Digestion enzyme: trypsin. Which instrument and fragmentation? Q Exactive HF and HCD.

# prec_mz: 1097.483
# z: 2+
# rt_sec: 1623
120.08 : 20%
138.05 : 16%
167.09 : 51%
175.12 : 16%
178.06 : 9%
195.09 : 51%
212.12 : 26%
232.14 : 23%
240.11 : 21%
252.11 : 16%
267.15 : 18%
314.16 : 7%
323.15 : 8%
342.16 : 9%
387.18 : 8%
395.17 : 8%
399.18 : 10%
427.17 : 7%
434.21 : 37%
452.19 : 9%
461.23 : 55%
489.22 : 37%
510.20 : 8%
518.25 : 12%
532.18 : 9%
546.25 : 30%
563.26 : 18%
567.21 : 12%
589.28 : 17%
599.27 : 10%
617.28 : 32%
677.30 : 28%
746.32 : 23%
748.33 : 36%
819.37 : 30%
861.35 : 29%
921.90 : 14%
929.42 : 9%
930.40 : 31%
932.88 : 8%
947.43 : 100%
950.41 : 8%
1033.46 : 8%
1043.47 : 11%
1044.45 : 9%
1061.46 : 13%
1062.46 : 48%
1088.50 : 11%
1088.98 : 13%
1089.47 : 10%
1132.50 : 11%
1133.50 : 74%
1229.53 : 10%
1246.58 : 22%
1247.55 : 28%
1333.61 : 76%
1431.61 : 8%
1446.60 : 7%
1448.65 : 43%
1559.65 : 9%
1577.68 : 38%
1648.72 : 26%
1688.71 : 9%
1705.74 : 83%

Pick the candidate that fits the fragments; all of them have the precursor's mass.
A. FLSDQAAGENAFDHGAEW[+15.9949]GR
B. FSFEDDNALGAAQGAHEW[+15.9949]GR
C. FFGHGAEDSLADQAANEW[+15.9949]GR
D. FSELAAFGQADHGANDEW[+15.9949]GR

C = FFGHGAEDSLADQAANEW[+15.9949]GR.

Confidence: high, 90%
Annotated peaks: 175.12 y1 | 232.14 y2 | 434.21 y3 | 563.26 y4 | 677.30 y5 | 748.33 y6 | 819.37 y7 | 947.43 y8 | 1062.46 y9 | 1133.50 y10 | 1246.58 y11 | 1333.61 y12 | 1448.65 y13 | 1577.68 y14 | 1648.72 y15 | 1705.74 y16 | 921.90 y17²⁺ | 950.41 y18²⁺ | 489.22 b4 | 546.25 b5 | 617.28 b6 | 746.32 b7 | 861.35 b8 | 1061.46 b10 | 1132.50 b11 | 929.42 y8-H2O | 930.40 y8-NH3 | 1044.45 y9-H2O | 1431.61 y13-NH3 | 1559.65 y14-H2O | 1688.71 y16-NH3 | 599.27 b6-H2O | 1043.47 b10-H2O | 1229.53 b12-H2O | 267.15 a2 | 461.23 a4 | 518.25 a5 | 589.28 a6 | 1088.98 parent-NH3²⁺ | 167.09 internal GH-CO | 195.09 internal GH | 252.11 internal GHG | 323.15 internal GHGA | 342.16 internal FGH | 395.17 internal HGAE | 399.18 internal FGHG | 120.08 imm. F